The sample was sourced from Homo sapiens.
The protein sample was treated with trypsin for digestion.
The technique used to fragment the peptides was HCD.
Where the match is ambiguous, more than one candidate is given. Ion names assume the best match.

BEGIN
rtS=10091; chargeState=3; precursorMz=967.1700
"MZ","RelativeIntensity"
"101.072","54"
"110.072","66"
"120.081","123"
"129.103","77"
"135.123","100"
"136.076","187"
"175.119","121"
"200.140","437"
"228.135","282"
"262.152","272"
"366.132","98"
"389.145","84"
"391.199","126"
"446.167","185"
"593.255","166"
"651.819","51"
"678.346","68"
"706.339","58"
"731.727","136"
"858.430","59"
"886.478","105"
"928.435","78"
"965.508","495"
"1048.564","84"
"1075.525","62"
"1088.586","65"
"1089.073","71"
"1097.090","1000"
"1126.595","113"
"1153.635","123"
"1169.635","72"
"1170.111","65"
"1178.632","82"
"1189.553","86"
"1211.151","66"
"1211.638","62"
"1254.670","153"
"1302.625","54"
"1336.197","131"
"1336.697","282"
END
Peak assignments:
101.072: imm. Q
136.076: imm. Y
175.119: y1
200.140: a2
228.135: b2
262.152: y2
366.132: internal YSD
391.199: b3
593.255: b5
678.346: a6
706.339: b6
858.430: y8
886.478: y16^2+
1048.564: y19^2+
1088.586: y20-17^2+
1097.090: y20^2+
1153.635: y21^2+
1169.635: b21^2+
1211.151: y22^2+
1254.670: y23^2+
1336.197: y24^2+
1336.697: y24^2+ 13C
First choice: NIYSDIPPQVPVRPISYTPSIPSDSR at M+1, probability 90%
Matched intensity: 67%
Bonds covered: 11 of 25
Source protein: Protocadherin Fat 1 (FAT1, Q14517)
Residues: 4240-4265
Protein's organism: Homo sapiens
Residues the ladder does not order: N1-I2, P8-V10, P11-T18, P19-I21, P22-D24